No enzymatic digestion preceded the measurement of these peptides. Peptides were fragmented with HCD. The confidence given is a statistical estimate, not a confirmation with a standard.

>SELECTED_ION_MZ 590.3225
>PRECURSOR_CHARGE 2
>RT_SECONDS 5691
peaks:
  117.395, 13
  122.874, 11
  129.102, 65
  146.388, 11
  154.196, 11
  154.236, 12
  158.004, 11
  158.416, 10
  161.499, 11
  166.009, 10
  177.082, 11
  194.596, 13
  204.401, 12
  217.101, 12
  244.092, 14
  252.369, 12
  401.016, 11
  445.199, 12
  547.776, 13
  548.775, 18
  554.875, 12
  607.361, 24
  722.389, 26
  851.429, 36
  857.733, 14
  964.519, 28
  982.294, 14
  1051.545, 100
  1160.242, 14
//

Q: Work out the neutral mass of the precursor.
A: First m/z − 1.00728, then × 2: 1178.630 Da.

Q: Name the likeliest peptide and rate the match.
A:
* KSLEDVVRAY: very high

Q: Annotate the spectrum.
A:
445.199 int. SLED
607.361 y5
722.389 y6
851.429 y7
964.519 y8
1051.545 y9

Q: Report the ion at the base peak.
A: The peak at m/z 1051.545 belongs to y9, i.e. the last 9 residues (SLEDVVRAY), charge 1+.

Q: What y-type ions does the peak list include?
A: y5, y6, y7, y8 and y9.

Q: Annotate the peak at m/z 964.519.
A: The peak at m/z 964.519 comes from y8, that is, the last 8 residues (LEDVVRAY), charge 1+.